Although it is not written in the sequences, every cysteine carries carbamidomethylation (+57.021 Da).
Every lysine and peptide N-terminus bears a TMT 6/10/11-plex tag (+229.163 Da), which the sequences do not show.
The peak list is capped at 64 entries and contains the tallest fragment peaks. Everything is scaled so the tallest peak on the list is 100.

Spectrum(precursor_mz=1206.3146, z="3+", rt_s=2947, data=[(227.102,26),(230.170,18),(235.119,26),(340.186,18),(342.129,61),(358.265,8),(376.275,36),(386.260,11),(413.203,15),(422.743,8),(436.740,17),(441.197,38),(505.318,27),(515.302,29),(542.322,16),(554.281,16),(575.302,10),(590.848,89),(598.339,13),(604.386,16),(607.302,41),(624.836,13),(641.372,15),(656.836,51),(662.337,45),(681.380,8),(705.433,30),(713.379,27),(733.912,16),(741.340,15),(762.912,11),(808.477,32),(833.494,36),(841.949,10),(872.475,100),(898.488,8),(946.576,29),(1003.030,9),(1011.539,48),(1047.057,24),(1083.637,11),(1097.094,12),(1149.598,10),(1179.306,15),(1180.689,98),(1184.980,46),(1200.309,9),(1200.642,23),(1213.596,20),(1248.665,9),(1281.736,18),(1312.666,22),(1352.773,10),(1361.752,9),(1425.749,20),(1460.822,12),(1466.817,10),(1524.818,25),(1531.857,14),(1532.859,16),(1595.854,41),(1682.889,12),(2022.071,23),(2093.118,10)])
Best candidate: GVEM[Oxidation]PLPEDVIVAPELSENATPHLQTVEK
Reliability: secure, 99%
Other possibilities: none in contention
PTMs: oxidation on M4; Calculated monoisotopic mass: 3615.9112 Da; Precursor error: +3.0 ppm; Share of listed intensity explained: 85%; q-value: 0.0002; Protein: Phosphoglycerate kinase (pgk, A0A6P1ZLI5)
Assigned peaks:
* 376.275 = y1
* 505.318 = y2
* 604.386 = y3
* 705.433 = y4
* 833.494 = y5
* 946.576 = y6
* 1083.637 = y7
* 542.322 = y7^2
* 1180.689 = y8
* 590.848 = y8^2
* 1281.736 = y9
* 641.372 = y9^2
* 1352.773 = y10
* 1466.817 = y11
* 733.912 = y11^2
* 1682.889 = y13
* 841.949 = y13^2
* 898.488 = y14^2
* 1011.539 = y16^2
* 2093.118 = y17
* 1047.057 = y17^2
* 386.260 = b2
* 515.302 = b3
* 662.337 = b4
* 872.475 = b6
* 1213.596 = b9
* 1312.666 = b10
* 1425.749 = b11
* 1524.818 = b12
* 1595.854 = b13
* 2022.071 = b17
* 1003.030 = y16-NH3^2
* 598.339 = b4-CH4SO
* 808.477 = b6-CH4SO
* 1149.598 = b9-CH4SO
* 1248.665 = b10-CH4SO
* 1361.752 = b11-CH4SO
* 1460.822 = b12-CH4SO
* 1531.857 = b13-CH4SO
* 358.265 = a2
* 1184.980 = parent-CH4SO^3
* 1200.309 = parent-H2O^3
* 1200.642 = parent-NH3^3
* 227.102 = PE internal
* 235.119 = PH internal
* 340.186 = LPE internal
* 342.129 = PED internal
* 441.197 = PEDV internal
* 554.281 = PEDVI internal
* 230.170 = tag ion
* 1532.859 = b13-CH4SO+i

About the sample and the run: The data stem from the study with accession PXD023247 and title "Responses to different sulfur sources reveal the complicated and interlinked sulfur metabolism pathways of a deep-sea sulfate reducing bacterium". Biological source: Oceanidesulfovibrio marinus. Experimental condition: run type: fraction series; strain: CS1; material: cells. Peptides were generated by digestion with trypsin. Recorded with HCD fragmentation (instrument: Q Exactive Plus).